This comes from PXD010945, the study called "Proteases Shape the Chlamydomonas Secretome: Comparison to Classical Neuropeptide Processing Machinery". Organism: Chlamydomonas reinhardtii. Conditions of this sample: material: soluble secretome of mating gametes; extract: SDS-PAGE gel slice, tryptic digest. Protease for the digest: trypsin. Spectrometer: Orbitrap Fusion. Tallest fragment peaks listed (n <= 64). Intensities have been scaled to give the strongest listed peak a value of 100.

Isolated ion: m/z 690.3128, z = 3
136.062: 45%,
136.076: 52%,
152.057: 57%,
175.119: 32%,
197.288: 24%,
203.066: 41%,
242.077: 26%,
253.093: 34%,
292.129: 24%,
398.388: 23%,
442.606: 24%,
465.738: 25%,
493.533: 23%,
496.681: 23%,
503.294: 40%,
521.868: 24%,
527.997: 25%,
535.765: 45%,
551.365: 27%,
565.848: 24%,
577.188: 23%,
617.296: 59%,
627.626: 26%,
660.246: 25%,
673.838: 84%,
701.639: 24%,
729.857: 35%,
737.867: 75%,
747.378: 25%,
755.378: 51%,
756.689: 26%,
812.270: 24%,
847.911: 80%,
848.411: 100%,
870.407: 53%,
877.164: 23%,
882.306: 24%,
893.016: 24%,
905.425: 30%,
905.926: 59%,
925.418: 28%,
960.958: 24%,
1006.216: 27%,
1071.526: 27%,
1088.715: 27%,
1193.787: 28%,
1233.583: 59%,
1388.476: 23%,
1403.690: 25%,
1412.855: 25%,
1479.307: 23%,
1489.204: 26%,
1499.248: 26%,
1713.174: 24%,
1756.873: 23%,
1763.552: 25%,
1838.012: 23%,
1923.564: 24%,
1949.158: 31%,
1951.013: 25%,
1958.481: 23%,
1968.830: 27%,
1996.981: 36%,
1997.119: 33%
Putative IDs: {"GDSDGYQLYTVDHDTGGLR": "99%"}
Chemical formula: C87H129N25O34; Explained intensity: 40%; Bond coverage: 10 of 18; Protein: Calcineurin-like phosphoesterase domain-containing protein (CHLRE_13g589870v5, A0A2K3D103)
Matched peaks:
136.062: 45% unassigned,
136.076: 52% Y immonium,
152.057: 57% unassigned,
175.119: 32% y1,
197.288: 24% unassigned,
203.066: 41% unassigned,
242.077: 26% b3-H2O,
253.093: 34% unassigned,
292.129: 24% unassigned,
398.388: 23% unassigned,
442.606: 24% unassigned,
465.738: 25% unassigned,
493.533: 23% unassigned,
496.681: 23% unassigned,
503.294: 40% y5,
521.868: 24% unassigned,
527.997: 25% unassigned,
535.765: 45% y10++,
551.365: 27% unassigned,
565.848: 24% unassigned,
577.188: 23% b6-H2O,
617.296: 59% y11++,
627.626: 26% unassigned,
660.246: 25% unassigned,
673.838: 84% y12++,
701.639: 24% unassigned,
729.857: 35% unassigned,
737.867: 75% y13++,
747.378: 25% unassigned,
755.378: 51% y7,
756.689: 26% unassigned,
812.270: 24% unassigned,
847.911: 80% y15++,
848.411: 100% y15++ iso1,
870.407: 53% y8,
877.164: 23% unassigned,
882.306: 24% unassigned,
893.016: 24% unassigned,
905.425: 30% y16++,
905.926: 59% y16++ iso1,
925.418: 28% unassigned,
960.958: 24% unassigned,
1006.216: 27% unassigned,
1071.526: 27% unassigned,
1088.715: 27% unassigned,
1193.787: 28% unassigned,
1233.583: 59% y11,
1388.476: 23% unassigned,
1403.690: 25% unassigned,
1412.855: 25% unassigned,
1479.307: 23% unassigned,
1489.204: 26% unassigned,
1499.248: 26% unassigned,
1713.174: 24% unassigned,
1756.873: 23% unassigned,
1763.552: 25% unassigned,
1838.012: 23% unassigned,
1923.564: 24% unassigned,
1949.158: 31% unassigned,
1951.013: 25% unassigned,
1958.481: 23% unassigned,
1968.830: 27% unassigned,
1996.981: 36% unassigned,
1997.119: 33% unassigned